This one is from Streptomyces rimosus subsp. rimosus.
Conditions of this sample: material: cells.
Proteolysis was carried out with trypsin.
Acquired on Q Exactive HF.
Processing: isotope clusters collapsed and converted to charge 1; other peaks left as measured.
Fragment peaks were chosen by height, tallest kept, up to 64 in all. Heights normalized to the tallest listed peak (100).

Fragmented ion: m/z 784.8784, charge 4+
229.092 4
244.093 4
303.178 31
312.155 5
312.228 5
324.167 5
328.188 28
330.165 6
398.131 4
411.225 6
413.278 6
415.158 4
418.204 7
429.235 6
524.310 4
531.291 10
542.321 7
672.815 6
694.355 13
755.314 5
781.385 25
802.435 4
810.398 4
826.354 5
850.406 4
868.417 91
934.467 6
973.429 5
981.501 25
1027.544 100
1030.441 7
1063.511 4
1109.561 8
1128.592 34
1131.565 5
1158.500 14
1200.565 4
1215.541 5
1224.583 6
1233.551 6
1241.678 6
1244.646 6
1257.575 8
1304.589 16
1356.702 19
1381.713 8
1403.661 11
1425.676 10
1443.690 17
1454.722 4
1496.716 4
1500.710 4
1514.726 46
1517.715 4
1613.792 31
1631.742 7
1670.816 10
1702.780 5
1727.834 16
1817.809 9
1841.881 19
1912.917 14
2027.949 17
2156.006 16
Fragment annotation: {"303.178": "y2 +QR", "418.204": "y3 +D", "531.291": "y4 +L", "694.355": "y5 +Y", "781.385": "y6 +S", "868.417": "y7 +S", "981.501": "y8 +I", "1109.561": "y9 +Q", "1224.583": "y10 +D", "934.467": "b9", "1063.511": "b10 +E", "1200.565": "b11 +H", "672.815": "b13++ +GS", "1443.690": "b14 +V", "1514.726": "b15 +A", "1613.792": "b16 +V", "1670.816": "b17 +G", "1727.834": "b18 +G", "1841.881": "b19 +N", "1912.917": "b20 +A", "2027.949": "b21 +D", "2156.006": "b22 +Q", "850.406": "y7-H2O", "1425.676": "b14-H2O", "1496.716": "b15-H2O", "229.092": "internal-GGN", "244.093": "internal-DQ", "328.188": "internal-IVD"}
Suggested sequence: LPHDGSIVDEHGSVAVGGNADQISSYLDQR (secure)
Modified residues: none; Calculated monoisotopic mass: 3135.4857 Da; Error: -0.4 ppm; Matched intensity: 57%; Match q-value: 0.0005; Protein's organism: Streptomyces rimosus